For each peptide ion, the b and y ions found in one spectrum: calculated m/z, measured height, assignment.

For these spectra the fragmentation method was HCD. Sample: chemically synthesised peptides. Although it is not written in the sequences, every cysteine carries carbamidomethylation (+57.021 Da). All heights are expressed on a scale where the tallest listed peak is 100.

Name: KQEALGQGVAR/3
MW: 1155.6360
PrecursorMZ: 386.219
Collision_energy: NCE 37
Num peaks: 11
173.1159 4 y3(2+)
175.1190 96 y1
246.1561 61 y2
257.1608 13 b2
345.2245 31 y3
386.2034 20 b3
402.2459 100 y4
457.2405 37 b4
530.3045 9 y5
587.3260 24 y6
627.3461 7 b6

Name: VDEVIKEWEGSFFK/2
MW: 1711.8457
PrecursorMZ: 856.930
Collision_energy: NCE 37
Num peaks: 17
147.1128 22 y1
215.1026 62 b2
294.1812 25 y2
344.1452 100 b3
441.2496 10 y3
443.2137 20 b4
500.2609 2 b8(2+)
528.2817 8 y4
556.2977 3 b5
585.3031 22 y5
714.3457 16 y6
807.3959 2 y13(2+)
813.4352 6 b7
900.4250 19 y7
1029.4677 21 y8
1157.5626 24 y9
1270.6466 12 y10

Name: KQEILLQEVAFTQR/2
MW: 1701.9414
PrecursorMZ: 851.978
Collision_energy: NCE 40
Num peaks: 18
175.1190 75 y1
257.1608 46 b2
303.1775 20 y2
386.2034 42 b3
404.2252 25 y3
499.2875 30 b4
551.2936 25 y4
612.3715 15 b5
622.3307 43 y5
721.3992 63 y6
725.4556 5 b6
850.4418 51 y7
978.5003 92 y8
1091.5844 100 y9
1204.6685 95 y10
1317.7526 32 y11
1446.7952 23 y12
1574.8536 3 y13